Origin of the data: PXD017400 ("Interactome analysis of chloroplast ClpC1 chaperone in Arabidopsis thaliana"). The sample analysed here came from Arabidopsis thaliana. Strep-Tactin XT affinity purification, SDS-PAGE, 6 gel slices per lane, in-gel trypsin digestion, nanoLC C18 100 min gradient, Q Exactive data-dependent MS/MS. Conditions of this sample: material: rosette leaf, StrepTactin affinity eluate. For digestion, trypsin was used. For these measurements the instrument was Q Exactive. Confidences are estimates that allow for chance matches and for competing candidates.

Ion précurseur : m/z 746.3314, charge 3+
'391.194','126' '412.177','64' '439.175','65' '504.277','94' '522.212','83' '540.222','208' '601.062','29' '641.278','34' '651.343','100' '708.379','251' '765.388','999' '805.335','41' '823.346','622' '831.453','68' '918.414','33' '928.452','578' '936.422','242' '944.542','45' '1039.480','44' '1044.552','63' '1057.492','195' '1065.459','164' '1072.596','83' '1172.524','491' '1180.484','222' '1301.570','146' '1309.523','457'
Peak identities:
| m/z | ion |
|---|---|
| 391.194 | y3 |
| 504.277 | y4 |
| 651.343 | y5 |
| 708.379 | y6 |
| 765.388 | y7 |
| 928.452 | y8 |
| 1057.492 | y9 |
| 1172.524 | y10 |
| 1301.570 | y11 |
| 439.175 | b3 |
| 540.222 | b4 |
| 823.346 | b7 |
| 412.177 | b7 2+ |
| 936.422 | b8 |
| 1065.459 | b9 |
| 1180.484 | b10 |
| 1309.523 | b11 |
| 1039.480 | y9-H2O |
| 522.212 | b4-H2O |
| 805.335 | b7-H2O |
| 918.414 | b8-H2O |
| 641.278 | internal PADLED |
Peptide matches: {"HWDTPADLEDEYGGFLSER": 0.99}
Formula: C99H137N25O35 | Calculated monoisotopic mass: 2235.9709 Da | Precursor mass error: +0.7 ppm | Precursor neutral mass: 2235.972 Da | Specificity: one end was not made by the enzyme | Order taken from the database: H1-D3, P5-D7, S17-R19